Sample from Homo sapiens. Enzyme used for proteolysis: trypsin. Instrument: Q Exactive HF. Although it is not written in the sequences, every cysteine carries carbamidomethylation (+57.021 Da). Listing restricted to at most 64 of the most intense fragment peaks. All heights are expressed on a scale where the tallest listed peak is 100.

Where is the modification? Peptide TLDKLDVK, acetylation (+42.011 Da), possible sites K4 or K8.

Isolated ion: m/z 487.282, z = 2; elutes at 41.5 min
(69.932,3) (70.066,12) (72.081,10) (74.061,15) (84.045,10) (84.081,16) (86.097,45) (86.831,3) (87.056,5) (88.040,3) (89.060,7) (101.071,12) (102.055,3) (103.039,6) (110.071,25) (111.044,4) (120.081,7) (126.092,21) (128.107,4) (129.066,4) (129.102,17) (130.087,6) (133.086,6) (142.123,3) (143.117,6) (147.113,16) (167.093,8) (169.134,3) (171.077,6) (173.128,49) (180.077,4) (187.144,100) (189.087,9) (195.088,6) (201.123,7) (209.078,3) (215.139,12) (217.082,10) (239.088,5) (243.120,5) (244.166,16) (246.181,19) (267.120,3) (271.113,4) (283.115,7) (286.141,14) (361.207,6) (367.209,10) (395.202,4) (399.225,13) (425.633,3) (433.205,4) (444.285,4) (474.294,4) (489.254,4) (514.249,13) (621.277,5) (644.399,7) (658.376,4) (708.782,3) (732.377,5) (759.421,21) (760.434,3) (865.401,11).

On the basis of y(1) at 147.113, y(2) at 246.181 and y(3) at 361.207, the site that fits is K4, not K8. site: K4 | peptide: TLDK[+42.0106]LDVK.

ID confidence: 0.99
Interpreted peaks:
72.081  Imm-V
74.061  a(1)
84.081  Imm-K-NH3
86.097  Imm-L/I
88.040  Imm-D
126.092  Imm-K(ac)-NH3
129.102  y(1)-H2O
130.087  y(1)-NH3
143.117  Imm-K(ac)
147.113  y(1)
187.144  a(2)
215.139  b(2)
246.181  y(2)
361.207  y(3)
399.225  internal-LDK[+42.0106]
474.294  y(4)
514.249  internal-DK[+42.0106]LD
644.399  y(5)
759.421  y(6)